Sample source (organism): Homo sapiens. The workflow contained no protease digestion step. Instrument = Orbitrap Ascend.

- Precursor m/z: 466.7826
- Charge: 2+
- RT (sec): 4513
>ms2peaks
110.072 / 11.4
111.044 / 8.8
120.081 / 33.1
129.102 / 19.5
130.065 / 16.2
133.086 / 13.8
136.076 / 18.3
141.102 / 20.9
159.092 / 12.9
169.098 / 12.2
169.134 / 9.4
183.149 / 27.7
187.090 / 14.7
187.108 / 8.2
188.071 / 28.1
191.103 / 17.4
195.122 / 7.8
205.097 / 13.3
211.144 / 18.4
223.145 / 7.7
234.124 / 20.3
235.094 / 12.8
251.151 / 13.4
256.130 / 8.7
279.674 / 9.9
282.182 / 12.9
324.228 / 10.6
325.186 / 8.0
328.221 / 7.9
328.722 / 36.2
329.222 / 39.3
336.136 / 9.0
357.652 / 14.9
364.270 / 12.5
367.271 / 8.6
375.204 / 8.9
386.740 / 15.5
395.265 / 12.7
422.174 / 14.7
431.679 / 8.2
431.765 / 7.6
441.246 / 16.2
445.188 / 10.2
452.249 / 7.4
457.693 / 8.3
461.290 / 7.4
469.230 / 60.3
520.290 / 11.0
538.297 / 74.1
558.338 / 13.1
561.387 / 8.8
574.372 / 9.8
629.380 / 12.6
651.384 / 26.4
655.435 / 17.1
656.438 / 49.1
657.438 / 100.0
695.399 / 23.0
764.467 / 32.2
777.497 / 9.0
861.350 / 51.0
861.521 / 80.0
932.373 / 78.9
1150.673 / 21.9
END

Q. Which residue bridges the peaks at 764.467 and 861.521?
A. Delta = 97.054; match: proline (P) (residue mass 97.053).

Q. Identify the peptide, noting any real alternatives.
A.
  APLLPHITA [0.99]

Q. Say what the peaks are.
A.
110.072,Imm-H
141.102,a2
169.098,b2
191.103,y2
282.182,b3
324.228,internal-PLL
367.271,a4
395.265,b4
441.246,y4
461.290,internal-LLPH
520.290,y5-H2O
538.297,y5
558.338,internal-PLLPH
629.380,b6
651.384,y6
764.467,y7
861.521,y8